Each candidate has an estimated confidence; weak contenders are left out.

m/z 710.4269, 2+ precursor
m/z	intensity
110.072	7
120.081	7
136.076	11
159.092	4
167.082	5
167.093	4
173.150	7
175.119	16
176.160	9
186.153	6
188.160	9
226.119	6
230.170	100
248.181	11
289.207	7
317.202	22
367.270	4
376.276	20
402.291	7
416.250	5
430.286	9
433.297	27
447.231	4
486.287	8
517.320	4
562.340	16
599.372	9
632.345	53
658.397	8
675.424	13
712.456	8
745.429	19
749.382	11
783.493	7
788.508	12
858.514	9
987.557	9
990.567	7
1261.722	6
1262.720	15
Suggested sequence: (+229.16)-SLSDIIEGK(+229.16)
Confidence in the match: 99%
Modifications: a TMT 6/10/11-plex tag on the N-terminus and a TMT 6/10/11-plex tag on K9 | Formula: C57[13C]8H112N12[15N]2O20 | Calculated monoisotopic mass: 1418.8386 Da | Precursor mass error: +0.4 ppm | Explained intensity: 65% | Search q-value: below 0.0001 | Precursor neutral mass: 1418.839 Da | Order taken from the database: none
Matched peaks:
230.170,cleaved tag
632.345,b4
433.297,y2
317.202,b1
376.276,y1
745.429,b5
562.340,y3
675.424,y4
788.508,y5
430.286,b2
858.514,b6
987.557,b7
658.397,y4-17
402.291,a2
990.567,y7
289.207,a1
517.320,b3

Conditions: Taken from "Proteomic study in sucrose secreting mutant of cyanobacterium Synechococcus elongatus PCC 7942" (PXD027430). Biological source: Synechococcus elongatus PCC 7942 = FACHB-805. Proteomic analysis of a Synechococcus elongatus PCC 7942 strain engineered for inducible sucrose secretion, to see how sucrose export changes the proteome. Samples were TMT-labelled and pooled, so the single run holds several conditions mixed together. Protein pellets digested with trypsin in ammonium bicarbonate/trifluoroethanol after TCEP/iodoacetamide; C18 StageTip cleanup; TMT labelling, pooled, SepPak cleanup; nanoLC C18 125 min gradient; Q Exactive HF-X, top-10 HCD. Sample conditions: strain: PCC 7942. The protease used was trypsin.